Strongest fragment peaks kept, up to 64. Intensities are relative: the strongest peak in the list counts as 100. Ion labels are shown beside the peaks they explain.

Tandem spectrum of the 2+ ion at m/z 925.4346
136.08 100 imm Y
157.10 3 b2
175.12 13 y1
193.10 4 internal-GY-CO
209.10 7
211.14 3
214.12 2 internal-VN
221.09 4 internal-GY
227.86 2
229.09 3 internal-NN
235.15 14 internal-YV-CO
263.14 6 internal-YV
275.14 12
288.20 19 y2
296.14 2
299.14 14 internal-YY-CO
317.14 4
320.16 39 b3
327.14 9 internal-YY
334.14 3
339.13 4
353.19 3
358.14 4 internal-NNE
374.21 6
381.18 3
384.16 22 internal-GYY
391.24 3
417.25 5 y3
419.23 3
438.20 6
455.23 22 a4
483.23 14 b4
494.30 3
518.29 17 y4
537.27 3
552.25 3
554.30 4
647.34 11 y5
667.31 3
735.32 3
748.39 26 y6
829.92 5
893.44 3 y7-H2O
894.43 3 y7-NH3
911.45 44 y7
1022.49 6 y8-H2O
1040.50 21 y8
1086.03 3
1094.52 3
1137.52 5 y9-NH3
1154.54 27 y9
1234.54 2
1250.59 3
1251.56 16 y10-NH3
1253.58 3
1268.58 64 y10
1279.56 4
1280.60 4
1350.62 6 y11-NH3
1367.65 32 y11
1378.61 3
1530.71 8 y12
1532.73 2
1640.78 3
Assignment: VGYYVNNEYTETELR 99%
Modified residues: none; Molecular formula: C82H120N20O29; Calculated monoisotopic mass: 1848.8530 Da; Precursor error: +0.9 ppm; Bond coverage: 13 of 14; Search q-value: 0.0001; Species: Homo sapiens; Observed mass: 1848.855 Da; Order not fixed by the main ion series: V1-G2

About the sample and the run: Sample: Homo sapiens. Experimental condition: strain: HEK293T; material: cells; genotype: SFB tag knock-in at endogenous RIF1 N-terminus; treatment: bait: SFB-RIF1; extract: chromatin fraction, tandem affinity purification. Enzyme: trypsin. The fragmentation method was HCD, and the measurements were made on Q Exactive HF.